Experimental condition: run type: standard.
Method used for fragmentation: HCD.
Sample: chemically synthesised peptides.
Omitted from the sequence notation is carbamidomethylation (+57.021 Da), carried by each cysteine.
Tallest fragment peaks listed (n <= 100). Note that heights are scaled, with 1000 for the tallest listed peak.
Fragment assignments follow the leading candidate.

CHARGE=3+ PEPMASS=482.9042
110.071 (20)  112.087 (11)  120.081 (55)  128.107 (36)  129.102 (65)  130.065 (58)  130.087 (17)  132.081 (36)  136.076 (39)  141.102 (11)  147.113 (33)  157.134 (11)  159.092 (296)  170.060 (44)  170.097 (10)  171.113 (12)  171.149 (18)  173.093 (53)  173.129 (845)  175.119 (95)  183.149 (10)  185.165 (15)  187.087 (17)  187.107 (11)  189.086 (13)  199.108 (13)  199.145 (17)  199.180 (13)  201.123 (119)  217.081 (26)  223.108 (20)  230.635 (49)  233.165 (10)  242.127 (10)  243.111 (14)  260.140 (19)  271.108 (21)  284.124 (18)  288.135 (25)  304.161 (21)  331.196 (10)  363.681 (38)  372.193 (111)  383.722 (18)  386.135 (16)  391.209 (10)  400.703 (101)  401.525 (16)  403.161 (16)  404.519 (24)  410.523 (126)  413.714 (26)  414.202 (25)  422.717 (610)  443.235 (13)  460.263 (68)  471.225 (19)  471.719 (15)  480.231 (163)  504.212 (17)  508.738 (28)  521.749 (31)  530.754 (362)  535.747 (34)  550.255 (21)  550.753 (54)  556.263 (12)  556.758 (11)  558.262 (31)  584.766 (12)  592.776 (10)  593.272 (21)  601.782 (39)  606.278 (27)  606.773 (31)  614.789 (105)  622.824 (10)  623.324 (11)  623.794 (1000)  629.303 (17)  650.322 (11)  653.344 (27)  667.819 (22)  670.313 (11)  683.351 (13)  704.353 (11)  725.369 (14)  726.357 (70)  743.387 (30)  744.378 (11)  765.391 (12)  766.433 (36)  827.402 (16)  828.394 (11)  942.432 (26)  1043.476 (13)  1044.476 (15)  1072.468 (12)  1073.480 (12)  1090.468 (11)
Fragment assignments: 175.119 y1 +R; 304.161 y2 +E; 460.263 y3 +R; 230.635 y3^2; 372.193 y6^2 +PAD; 422.717 y7^2 +T; 480.231 y8^2 +D; 530.754 y9^2 +T; 623.794 y10^2 +W; 201.123 b2 +SI; 443.235 y3-NH3; 558.262 y4-NH3; 629.303 y5-NH3; 725.369 y6-H2O; 726.357 y6-NH3; 363.681 y6-NH3^2; 827.402 y7-NH3; 413.714 y7-H2O^2; 414.202 y7-NH3^2; 942.432 y8-NH3; 471.225 y8-H2O^2; 471.719 y8-NH3^2; 1043.476 y9-NH3; 521.749 y9-H2O^2; 614.789 y10-H2O^2; 173.129 a2; 171.113 internal-TP-CO; 189.086 internal-TD-CO; 199.108 internal-TP; 217.081 internal-TD; 260.140 internal-WT-CO; 284.124 internal-PAD; 288.135 internal-WT; 403.161 internal-WTD; 504.212 internal-WTDT; 112.087 immonium R-NH3; 159.092 immonium W; 1044.476 y9-NH3+i
Suggested sequence: SIWTDTPADRER (99%)
Chemical formula: C61H95N19O22; Monoisotopic mass: 1445.6899 Da; Matched intensity: 74%; Backbone bonds with an ion: 8 of 11; Measured neutral mass: 1445.691 Da; Order taken from the database: S1-I2, P7-D9